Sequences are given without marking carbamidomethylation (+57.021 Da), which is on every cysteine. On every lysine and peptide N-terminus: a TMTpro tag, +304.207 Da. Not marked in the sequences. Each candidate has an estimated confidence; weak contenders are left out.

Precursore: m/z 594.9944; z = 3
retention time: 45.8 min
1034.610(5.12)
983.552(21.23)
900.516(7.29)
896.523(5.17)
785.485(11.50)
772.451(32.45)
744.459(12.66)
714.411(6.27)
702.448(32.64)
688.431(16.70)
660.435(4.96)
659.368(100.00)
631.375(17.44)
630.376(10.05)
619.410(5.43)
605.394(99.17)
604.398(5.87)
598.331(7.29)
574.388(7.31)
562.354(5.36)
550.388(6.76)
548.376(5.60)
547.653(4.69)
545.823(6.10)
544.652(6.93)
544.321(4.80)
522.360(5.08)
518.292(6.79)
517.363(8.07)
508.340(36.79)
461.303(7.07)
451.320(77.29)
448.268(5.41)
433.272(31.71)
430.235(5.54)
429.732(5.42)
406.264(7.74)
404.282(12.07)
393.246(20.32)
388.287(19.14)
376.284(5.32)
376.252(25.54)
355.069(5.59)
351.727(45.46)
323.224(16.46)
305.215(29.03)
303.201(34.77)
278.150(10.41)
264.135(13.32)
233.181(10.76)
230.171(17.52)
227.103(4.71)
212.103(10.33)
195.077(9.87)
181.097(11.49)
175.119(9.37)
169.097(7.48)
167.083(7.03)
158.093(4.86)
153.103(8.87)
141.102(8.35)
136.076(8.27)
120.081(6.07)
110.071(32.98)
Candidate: AGPELQT(ph)PPGK, secure, 99%
Mods: phosphorylation on T7; From protein: Inner nuclear membrane protein Man1 (LEMD3, Q9Y2U8); Organism: Homo sapiens; Neutral mass: 1781.961 Da
Annotated peaks: {"PE internal": 227.103, "y3++": 303.201, "cleaved tag": 305.215, "y4++": 351.727, "b1": 376.252, "y5-H3PO4++": 393.246, "b2": 433.272, "y1": 451.320, "y2": 508.340, "y3": 605.394, "a4": 631.375, "b4": 659.368, "y4": 702.448, "a5": 744.459, "b5": 772.451, "y5-H3PO4": 785.485, "b6": 900.516, "b7-H3PO4": 983.552}

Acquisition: Organism: Homo sapiens. Sample details: strain: HEC-50B; material: cells; time: 12 days culture; extract: phosphopeptides (Fe-NTA enrichment); mixed conditions: wild type and MAPK14 knockout, 2D monolayer and 3D spheroid; fraction: 4. Enzyme used for proteolysis: trypsin. Precursors were fragmented using HCD; instrument: Orbitrap Exploris 480.